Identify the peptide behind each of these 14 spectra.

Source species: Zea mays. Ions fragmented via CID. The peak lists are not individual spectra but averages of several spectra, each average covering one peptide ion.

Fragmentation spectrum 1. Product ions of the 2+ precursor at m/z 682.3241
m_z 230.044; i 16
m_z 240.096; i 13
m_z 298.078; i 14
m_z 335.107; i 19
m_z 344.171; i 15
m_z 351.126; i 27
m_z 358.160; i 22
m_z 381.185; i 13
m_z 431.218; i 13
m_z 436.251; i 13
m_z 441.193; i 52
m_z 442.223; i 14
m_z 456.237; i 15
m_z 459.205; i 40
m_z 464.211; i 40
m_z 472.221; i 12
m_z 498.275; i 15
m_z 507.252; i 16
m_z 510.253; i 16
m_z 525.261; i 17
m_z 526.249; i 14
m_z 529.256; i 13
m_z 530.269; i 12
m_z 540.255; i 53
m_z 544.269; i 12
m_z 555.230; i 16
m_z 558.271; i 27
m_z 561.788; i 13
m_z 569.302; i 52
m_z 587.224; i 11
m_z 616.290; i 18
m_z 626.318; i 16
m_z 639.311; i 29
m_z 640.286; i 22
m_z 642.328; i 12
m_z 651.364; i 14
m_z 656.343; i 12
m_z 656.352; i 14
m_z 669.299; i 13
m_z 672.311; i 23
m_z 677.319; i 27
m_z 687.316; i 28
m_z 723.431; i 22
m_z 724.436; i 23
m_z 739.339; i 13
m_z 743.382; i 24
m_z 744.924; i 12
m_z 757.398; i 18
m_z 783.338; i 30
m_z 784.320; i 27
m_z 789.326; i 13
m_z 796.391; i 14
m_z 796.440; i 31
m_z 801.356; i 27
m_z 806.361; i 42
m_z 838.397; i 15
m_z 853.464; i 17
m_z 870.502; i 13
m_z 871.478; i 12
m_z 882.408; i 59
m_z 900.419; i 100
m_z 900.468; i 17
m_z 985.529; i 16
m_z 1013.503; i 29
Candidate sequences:
- DLETVENVLSNM	confident
Calculated mass: 1362.6337 Da; Cleavages seen: 7 of 11; Residues the ladder does not order: D1-E3, S10-M12
Annotation:
900.419: b8
882.408: b8-H2O
540.255: b5-H2O
441.193: b4-H2O
806.361: y7
459.205: b4
464.211: y4
783.338: b7-H2O
1013.503: b9
687.316: b6
351.126: y3
558.271: b5
677.319: y6
801.356: b7
784.320: b7-NH3
358.160: b3
456.237: int. ENVL
442.223: int. VENV
789.326: y7-NH3
669.299: b6-H2O
530.269: a5

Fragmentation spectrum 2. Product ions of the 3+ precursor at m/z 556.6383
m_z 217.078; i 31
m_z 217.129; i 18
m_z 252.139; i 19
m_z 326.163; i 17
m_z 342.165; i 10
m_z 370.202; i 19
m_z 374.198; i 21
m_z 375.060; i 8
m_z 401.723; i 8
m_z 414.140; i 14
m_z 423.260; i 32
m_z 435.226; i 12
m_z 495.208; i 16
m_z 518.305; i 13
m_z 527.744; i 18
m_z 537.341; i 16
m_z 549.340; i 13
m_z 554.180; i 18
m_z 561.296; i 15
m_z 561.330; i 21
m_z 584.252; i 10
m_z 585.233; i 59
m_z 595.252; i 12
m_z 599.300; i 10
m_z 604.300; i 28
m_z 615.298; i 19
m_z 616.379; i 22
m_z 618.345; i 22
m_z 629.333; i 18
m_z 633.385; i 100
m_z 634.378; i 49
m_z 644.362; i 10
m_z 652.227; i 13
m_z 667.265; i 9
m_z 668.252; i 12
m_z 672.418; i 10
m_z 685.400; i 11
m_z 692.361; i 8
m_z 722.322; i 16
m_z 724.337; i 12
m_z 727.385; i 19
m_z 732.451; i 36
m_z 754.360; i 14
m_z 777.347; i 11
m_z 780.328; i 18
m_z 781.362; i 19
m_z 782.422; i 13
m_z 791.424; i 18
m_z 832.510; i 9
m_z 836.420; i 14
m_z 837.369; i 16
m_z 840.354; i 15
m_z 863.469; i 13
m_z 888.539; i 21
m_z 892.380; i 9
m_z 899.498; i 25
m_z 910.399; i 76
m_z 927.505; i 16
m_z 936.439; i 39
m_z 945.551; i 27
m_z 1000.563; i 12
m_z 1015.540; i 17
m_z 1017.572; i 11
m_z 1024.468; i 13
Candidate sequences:
- DEN[+0.9840]GHIIGVVPLYLK	confident
Calculated mass: 1666.8930 Da; Cleavages seen: 7 of 14; Residues the ladder does not order: D1-H5, P11-L12, Y13-K15
Annotation:
633.385: y5
634.378: y5+i
936.439: b9
732.451: y6
423.260: y3
217.078: a2
616.379: y5-NH3
374.198: int. PLY
888.539: y8
780.328: b7
554.180: b5
837.369: b8
549.340: y10-NH3^2
667.265: b6

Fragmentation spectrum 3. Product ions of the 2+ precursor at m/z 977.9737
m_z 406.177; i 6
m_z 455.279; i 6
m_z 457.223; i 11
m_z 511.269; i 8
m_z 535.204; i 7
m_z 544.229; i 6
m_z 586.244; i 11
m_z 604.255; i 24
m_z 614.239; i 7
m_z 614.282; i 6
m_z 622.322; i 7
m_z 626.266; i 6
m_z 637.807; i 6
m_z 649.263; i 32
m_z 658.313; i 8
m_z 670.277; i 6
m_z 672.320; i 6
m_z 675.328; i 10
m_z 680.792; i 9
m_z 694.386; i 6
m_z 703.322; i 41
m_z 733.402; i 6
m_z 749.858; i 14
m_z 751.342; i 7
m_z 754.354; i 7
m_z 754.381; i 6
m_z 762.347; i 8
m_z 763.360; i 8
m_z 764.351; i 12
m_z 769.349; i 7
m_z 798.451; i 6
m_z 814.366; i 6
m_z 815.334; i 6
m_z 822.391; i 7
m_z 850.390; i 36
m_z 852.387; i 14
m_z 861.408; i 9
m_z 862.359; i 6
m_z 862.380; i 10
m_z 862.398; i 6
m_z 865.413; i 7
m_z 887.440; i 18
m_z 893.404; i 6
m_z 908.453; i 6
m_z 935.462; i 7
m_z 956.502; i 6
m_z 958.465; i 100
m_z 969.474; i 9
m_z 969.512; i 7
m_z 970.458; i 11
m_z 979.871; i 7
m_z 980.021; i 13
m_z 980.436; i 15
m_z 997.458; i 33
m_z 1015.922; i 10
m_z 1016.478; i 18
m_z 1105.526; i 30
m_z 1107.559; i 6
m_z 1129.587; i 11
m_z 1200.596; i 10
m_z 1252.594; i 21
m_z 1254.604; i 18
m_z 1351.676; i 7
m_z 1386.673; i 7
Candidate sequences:
- DIVEM[+15.9949]VFFPVINEAC[+57.0215]R	confident
Calculated mass: 1953.9329 Da; Cleavages seen: 10 of 15; Residues the ladder does not order: D1-V3, N12-E13, A14-R16
Annotation:
958.465: y8
703.322: b6
850.390: b7
997.458: b8
649.263: y5
1105.526: y9
604.255: b5
1252.594: y10
749.858: y12^2
586.244: b5-H2O
1129.587: b10-CH4SO
457.223: b4
675.328: a6
969.474: a8
861.408: y7
762.347: y6
763.360: y6+i
1351.676: y11
822.391: a7
406.177: y3
862.398: y7+i
814.366: y13^2

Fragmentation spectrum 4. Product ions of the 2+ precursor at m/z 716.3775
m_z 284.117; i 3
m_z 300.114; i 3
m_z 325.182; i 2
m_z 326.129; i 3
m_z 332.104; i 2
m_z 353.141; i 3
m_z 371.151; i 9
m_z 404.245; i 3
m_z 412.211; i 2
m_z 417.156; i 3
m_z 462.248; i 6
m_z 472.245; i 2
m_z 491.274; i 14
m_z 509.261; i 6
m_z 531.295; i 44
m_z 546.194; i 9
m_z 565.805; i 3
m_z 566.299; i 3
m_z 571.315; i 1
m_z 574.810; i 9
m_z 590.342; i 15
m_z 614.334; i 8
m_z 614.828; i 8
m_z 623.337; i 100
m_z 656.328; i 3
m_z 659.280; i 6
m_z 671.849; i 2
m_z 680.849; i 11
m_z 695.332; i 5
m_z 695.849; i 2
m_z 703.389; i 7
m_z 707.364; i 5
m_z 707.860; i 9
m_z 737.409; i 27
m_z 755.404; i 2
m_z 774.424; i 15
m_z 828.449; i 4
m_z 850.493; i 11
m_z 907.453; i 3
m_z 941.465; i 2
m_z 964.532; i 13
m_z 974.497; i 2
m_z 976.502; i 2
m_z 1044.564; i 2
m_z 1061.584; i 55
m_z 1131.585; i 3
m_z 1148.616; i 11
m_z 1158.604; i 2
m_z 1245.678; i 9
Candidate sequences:
- ADPSPNLFVSGLSK	confident
Calculated mass: 1430.7405 Da; Cleavages seen: 10 of 13; Residues the ladder does not order: G11-K14
Annotation:
623.337: y12^2
1061.584: y10
531.295: y10^2
737.409: y7
590.342: y6
491.274: y5
964.532: y9
850.493: y8
1148.616: y11
680.849: y13^2
371.151: b4
707.860: parent-NH3^2
574.810: y11^2
614.334: y12-H2O^2
614.828: y12-NH3^2
509.261: int. PSPNL
707.364: parent-H2O^2
695.332: b7
353.141: b4-H2O
284.117: b3
1131.585: y11-NH3
565.805: y11-H2O^2
300.114: int. DPS
404.245: y4
656.328: int. PSPNLF
566.299: y11-NH3^2
325.182: int. PNL
1044.564: y10-NH3
941.465: b9
472.245: int. PNLF
412.211: int. SPNL
671.849: y13-H2O^2
571.315: int. PNLFV

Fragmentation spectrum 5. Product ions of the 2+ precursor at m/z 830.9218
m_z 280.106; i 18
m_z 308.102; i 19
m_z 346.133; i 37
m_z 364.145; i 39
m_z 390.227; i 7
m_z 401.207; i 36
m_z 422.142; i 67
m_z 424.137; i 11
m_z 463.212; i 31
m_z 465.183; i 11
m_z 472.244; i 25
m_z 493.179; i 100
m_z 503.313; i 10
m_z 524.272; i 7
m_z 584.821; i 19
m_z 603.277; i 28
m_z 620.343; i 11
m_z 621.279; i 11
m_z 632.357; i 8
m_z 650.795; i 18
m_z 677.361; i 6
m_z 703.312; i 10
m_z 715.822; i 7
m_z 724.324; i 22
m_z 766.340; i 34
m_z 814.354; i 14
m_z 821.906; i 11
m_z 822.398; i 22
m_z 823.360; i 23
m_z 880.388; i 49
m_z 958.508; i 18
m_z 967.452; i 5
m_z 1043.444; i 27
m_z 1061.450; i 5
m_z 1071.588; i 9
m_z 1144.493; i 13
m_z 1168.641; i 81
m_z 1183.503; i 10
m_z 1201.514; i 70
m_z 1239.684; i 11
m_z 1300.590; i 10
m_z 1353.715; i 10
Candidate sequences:
- C[+57.0215]FNAPLQPTEISGVK	confident
Calculated mass: 1659.8290 Da; Cleavages seen: 8 of 14; Residues the ladder does not order: C1-F2, Q7-T9, S12-K15
Annotation:
493.179: b4
1168.641: y11
422.142: b3
822.398: parent-NH3^2
308.102: b2
584.821: y11^2
958.508: y9
280.106: a2
1239.684: y12
465.183: a4
821.906: parent-H2O^2
620.343: y12^2
1353.715: y13
703.312: b6
503.313: y5
1071.588: y10
632.357: y6
390.227: y4
677.361: y13^2

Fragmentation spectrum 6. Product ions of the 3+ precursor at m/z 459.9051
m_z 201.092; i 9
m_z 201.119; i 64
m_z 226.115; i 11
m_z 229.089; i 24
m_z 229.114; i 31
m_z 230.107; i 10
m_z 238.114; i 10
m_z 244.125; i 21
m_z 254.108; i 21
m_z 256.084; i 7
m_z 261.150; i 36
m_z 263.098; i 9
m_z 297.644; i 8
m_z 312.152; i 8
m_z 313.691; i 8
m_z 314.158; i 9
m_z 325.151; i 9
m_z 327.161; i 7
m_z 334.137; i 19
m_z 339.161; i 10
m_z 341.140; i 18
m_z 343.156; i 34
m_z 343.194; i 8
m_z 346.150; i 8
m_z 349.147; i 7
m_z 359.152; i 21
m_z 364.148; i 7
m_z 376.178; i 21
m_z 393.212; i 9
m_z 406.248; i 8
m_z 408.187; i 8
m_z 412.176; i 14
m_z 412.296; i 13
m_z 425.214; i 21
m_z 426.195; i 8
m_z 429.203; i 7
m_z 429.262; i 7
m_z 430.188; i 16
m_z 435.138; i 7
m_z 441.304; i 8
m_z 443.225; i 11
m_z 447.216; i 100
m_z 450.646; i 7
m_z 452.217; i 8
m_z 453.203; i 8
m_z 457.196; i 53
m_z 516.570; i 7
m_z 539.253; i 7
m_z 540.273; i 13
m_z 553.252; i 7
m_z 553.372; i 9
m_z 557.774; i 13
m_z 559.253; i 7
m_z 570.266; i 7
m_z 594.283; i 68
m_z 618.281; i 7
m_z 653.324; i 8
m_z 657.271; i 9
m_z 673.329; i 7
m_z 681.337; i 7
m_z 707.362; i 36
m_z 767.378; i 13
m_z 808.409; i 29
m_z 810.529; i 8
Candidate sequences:
- DINNITLFADNK	confident
Calculated mass: 1376.6936 Da; Cleavages seen: 9 of 11; Residues the ladder does not order: D1-I2, N11-K12
Annotation:
447.216: y4
594.283: y5
201.119: a2
457.196: b4
261.150: y2
707.362: y6
343.156: b3
229.114: b2
808.409: y7
229.089: int. NN
376.178: y3
359.152: y3-NH3
244.125: y2-NH3
334.137: int. FAD
430.188: y4-NH3
767.378: b7-NH3
443.225: int. NNIT
325.151: b3-H2O
201.092: int. NN-CO
297.644: y5^2
653.324: b6-H2O
553.252: b5-NH3
429.203: y4-H2O

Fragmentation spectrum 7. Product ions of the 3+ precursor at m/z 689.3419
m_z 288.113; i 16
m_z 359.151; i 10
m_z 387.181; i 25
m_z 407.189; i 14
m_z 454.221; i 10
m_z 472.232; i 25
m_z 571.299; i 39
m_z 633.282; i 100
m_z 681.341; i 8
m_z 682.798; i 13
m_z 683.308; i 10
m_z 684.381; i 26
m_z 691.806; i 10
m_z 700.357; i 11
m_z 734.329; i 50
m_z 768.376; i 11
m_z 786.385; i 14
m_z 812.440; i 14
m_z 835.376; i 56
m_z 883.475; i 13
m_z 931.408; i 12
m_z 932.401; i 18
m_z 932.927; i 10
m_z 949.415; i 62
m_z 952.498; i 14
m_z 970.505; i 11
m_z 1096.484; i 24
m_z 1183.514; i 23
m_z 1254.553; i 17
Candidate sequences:
- AISAEVLQASFNTTPEMEK	confident
Calculated mass: 2065.0038 Da; Cleavages seen: 11 of 18; Residues the ladder does not order: A1-E5, P15-E16, M17-K19
Annotation:
633.282: y5
949.415: y8
835.376: y7
734.329: y6
571.299: b6
684.381: b7
387.181: int. SAEV
472.232: b5
1096.484: y9
1183.514: y10
1254.553: y11
288.113: int. SAE
952.498: b10-H2O
812.440: b8
407.189: y3
883.475: b9
682.798: y12-H2O^2
931.408: y8-H2O
970.505: b10
691.806: y12^2
932.927: y17-NH3^2
454.221: b5-H2O
359.151: y6-NH3^2
683.308: y12-H2O^2+i

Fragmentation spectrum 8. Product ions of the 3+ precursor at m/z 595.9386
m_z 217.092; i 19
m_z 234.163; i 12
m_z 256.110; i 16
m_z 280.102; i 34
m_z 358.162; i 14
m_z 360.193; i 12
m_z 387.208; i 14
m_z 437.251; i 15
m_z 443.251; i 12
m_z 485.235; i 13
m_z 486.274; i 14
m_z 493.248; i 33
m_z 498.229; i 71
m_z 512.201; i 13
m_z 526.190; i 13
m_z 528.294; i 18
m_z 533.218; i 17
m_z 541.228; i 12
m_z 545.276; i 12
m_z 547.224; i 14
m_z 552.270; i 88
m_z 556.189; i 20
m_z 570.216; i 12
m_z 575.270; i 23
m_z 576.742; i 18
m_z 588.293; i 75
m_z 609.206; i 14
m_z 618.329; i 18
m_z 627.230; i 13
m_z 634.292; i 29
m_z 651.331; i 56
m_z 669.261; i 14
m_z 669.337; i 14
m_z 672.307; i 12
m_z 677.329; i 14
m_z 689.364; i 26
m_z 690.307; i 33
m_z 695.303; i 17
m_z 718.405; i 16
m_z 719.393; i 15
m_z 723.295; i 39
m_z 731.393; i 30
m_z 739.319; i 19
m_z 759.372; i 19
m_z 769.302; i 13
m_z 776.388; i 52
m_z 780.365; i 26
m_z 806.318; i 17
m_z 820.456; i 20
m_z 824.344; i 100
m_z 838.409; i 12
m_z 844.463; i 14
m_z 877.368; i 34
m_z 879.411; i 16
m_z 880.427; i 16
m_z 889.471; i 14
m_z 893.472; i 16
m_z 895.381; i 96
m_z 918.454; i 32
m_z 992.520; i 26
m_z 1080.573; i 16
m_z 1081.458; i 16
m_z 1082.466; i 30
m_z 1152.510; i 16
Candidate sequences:
- C[+57.0215]FVGGLAWATDDHSLH	fairly confident
Calculated mass: 1784.7941 Da; Cleavages seen: 7 of 15; Residues the ladder does not order: C1-V3, G4-L6, H13-H16
Annotation:
824.344: y7
895.381: y8
723.295: y6
877.368: y8-H2O
280.102: a2
493.248: y4
690.307: y13^2
634.292: b6
576.742: y10^2
806.318: y7-H2O
1152.510: y10
1081.458: y9
541.228: y9^2

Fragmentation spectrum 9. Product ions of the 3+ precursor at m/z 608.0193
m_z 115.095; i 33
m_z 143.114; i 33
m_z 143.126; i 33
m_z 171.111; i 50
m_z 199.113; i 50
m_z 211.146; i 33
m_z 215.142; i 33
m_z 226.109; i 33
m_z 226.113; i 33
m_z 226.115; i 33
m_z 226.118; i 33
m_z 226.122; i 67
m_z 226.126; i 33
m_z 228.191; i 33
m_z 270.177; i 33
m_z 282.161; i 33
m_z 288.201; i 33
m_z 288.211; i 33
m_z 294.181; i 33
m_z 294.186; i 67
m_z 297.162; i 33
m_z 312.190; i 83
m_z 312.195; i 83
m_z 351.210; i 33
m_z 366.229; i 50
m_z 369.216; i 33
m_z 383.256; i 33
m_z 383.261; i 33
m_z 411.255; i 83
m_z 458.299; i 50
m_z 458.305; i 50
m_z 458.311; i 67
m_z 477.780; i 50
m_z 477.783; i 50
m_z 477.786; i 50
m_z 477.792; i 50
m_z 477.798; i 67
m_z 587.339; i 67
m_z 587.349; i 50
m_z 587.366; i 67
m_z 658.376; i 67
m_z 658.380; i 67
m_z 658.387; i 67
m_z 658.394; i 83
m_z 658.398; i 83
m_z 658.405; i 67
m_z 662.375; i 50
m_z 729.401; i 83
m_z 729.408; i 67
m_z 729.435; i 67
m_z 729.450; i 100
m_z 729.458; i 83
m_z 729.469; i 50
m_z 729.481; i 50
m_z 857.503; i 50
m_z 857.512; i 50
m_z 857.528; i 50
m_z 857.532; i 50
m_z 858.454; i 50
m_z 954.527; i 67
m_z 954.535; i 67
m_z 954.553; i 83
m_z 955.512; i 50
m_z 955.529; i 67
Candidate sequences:
- AVPTIVVSTPQAAEAVLR	confident
Calculated mass: 1821.0360 Da; Cleavages seen: 9 of 17; Residues the ladder does not order: A1-V2, P3-T4, I5-T9, A15-V16, L17-R18
Annotation:
458.311: y4
658.387: y6
729.435: y7
954.535: y9
955.529: y9+i
171.111: b2
477.780: y9^2
587.349: y5
662.375: y13-NH3^2
857.503: y8
143.114: a2
288.201: y2
294.181: y5^2
351.210: b4-H2O
369.216: b4

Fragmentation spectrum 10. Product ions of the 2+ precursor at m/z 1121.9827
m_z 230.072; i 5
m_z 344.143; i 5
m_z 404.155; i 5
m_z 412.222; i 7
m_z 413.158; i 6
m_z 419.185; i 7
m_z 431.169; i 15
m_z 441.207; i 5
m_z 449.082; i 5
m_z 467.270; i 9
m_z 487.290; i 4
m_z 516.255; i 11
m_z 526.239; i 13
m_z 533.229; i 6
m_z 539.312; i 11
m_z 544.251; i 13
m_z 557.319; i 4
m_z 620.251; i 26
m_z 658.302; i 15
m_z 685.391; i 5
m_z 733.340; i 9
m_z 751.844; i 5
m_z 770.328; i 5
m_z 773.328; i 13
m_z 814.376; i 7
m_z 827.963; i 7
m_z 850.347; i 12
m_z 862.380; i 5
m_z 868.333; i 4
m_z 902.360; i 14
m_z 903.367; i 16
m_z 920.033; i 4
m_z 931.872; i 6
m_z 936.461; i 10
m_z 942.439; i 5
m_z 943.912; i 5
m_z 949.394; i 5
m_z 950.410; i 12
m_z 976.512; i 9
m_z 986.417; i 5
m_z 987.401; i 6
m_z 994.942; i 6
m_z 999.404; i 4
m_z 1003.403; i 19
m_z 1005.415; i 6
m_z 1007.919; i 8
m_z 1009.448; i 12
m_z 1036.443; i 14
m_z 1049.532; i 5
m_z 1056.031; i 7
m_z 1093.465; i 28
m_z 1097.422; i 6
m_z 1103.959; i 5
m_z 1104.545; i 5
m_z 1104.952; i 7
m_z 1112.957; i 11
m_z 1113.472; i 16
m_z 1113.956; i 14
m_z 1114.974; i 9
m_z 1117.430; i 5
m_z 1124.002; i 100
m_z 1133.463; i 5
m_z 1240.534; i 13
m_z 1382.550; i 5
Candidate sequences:
- DIDSINDETFGSSELSNEDR	confident
Calculated mass: 2241.9509 Da; Cleavages seen: 16 of 19; Residues the ladder does not order: D1-I2, E18-R20
Annotation:
1093.465: y10
620.251: y5
1003.403: b9
903.367: b8+i
1113.472: parent-NH3^2
431.169: b4
658.302: b6
902.360: b8
1113.956: parent-NH3^2+i
1036.443: y9
773.328: b7
1240.534: y11
544.251: b5
526.239: b5-H2O
950.410: y17^2
850.347: y15^2
1112.957: parent-H2O^2
516.255: a5
733.340: y6
1007.919: y18^2
419.185: y3
533.229: y4
413.158: b4-H2O
986.417: b9-NH3
862.380: y7
344.143: b3
949.394: y8
230.072: int. ND
1133.463: b10-NH3
999.404: y18-NH3^2

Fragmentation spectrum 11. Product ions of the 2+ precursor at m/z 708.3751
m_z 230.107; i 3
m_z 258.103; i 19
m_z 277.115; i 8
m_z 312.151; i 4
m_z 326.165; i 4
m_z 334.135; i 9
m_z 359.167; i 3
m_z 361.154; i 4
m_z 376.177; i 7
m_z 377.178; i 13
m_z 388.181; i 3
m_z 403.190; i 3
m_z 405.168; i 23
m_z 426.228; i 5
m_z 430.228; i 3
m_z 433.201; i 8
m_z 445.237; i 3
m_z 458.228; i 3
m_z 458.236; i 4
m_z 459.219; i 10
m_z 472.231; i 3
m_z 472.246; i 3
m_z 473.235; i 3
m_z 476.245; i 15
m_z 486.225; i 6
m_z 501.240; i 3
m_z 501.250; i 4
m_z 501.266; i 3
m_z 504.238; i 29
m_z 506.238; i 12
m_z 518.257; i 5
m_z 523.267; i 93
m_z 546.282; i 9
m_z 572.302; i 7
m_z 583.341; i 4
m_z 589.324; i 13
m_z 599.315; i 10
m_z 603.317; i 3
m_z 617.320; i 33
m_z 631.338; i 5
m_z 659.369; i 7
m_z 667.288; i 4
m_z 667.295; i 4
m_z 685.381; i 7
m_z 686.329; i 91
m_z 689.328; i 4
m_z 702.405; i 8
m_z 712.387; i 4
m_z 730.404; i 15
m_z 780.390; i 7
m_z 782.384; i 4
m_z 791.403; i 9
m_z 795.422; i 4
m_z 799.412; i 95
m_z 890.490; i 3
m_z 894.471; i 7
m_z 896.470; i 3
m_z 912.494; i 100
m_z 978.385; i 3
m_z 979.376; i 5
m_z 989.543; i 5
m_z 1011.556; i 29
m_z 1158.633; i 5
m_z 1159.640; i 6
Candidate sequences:
- AGEFVLLYPGGHR	confident
Calculated mass: 1414.7357 Da; Cleavages seen: 6 of 12; Residues the ladder does not order: A1-E3, P9-R13
Annotation:
912.494: y8
799.412: y7
523.267: y5
686.329: y6
617.320: b6
504.238: b5
1011.556: y9
405.168: b4
258.103: b3
476.245: a5
730.404: b7
377.178: a4
589.324: a6
506.238: y5-NH3
599.315: b6-H2O
334.135: int. GEF
277.115: int. EF
702.405: a7
433.201: int. GEFV
376.177: int. EFV
486.225: b5-H2O
1159.640: y10+i
1158.633: y10
782.384: y7-NH3
712.387: b7-H2O
230.107: a3

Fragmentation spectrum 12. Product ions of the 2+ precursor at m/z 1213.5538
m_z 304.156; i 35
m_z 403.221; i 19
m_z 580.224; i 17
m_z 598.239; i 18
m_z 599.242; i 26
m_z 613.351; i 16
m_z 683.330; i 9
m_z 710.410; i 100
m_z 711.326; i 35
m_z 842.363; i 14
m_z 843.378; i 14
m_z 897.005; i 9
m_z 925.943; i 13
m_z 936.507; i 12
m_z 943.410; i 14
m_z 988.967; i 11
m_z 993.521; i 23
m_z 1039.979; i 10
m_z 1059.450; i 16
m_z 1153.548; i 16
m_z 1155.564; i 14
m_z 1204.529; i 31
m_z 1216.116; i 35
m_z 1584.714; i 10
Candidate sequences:
- DFSTFIMTDNTC[+57.0215]GPEPPLVER	confident
Calculated mass: 2425.0930 Da; Cleavages seen: 11 of 20; Residues the ladder does not order: D1-F5, D9-T11, P14-E15, P17-L18, E20-R21
Annotation:
710.410: y6
304.156: y2
711.326: b6
1204.529: parent-H2O^2
993.521: y9
403.221: y3
598.239: b5
580.224: b5-H2O
1153.548: y10
613.351: y5
843.378: b7+i
842.363: b7
943.410: b8
936.507: y8
1584.714: y14
683.330: a6

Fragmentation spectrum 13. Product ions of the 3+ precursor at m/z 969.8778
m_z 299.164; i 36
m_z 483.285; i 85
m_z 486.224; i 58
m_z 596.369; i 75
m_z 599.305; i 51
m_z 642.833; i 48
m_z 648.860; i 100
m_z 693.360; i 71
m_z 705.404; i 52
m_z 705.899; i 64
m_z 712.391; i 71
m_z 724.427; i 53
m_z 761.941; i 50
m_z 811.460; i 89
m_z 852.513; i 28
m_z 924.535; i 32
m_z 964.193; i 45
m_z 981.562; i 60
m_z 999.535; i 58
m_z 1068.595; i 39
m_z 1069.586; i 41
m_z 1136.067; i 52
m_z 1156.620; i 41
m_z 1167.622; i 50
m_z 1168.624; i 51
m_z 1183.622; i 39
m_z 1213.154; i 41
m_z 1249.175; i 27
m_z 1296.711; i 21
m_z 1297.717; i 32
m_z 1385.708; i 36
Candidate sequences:
- ALNLAIQKPEFALITTDSGIVLLHN[+0.9840]SK	confident
Calculated mass: 2906.6117 Da; Cleavages seen: 17 of 26; Residues the ladder does not order: A1-N3, L4-A5, P9-A12, H24-K27
Annotation:
648.860: b12^2
811.460: y7
483.285: b5
596.369: b6
693.360: y13^2
712.391: y6
705.899: b13^2+i
981.562: y9
486.224: y4
724.427: b7
705.404: b13^2
599.305: y5
761.941: b14^2
642.833: y12^2
964.193: parent-NH3^3
1156.620: y21^2
1213.154: y22^2
1069.586: y10+i
1183.622: y11
1068.595: y10
1385.708: y13
299.164: b3
1297.717: b12+i
924.535: y8
852.513: b8
1296.711: b12

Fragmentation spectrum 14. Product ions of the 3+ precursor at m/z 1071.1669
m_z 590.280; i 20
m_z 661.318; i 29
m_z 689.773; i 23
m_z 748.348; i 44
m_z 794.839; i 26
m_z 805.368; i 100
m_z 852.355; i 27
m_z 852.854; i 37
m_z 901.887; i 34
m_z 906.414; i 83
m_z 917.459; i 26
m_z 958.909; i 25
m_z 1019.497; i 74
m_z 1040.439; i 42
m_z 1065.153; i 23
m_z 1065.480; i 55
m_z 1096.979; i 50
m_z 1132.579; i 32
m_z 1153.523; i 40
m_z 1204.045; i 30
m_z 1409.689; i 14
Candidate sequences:
- AHSGDVHC[+57.0215]VDWNPLDVNYILTGSADNSVR	fairly confident
Calculated mass: 3210.4789 Da; Cleavages seen: 12 of 28; Residues the ladder does not order: A1-N12, P13-L14, D25-R29
Annotation:
805.368: y8
906.414: y9
1019.497: y10
1065.480: parent-NH3^3
1096.979: b19^2
748.348: y7
1040.439: b18^2
1153.523: b20^2
852.854: b15^2+i
901.887: b16^2
1132.579: y11
1204.045: b21^2
661.318: y6
852.355: b15^2
917.459: y17^2
794.839: b14^2
958.909: b17^2
1065.153: parent-H2O^3
689.773: b12^2
590.280: y5
1409.689: y13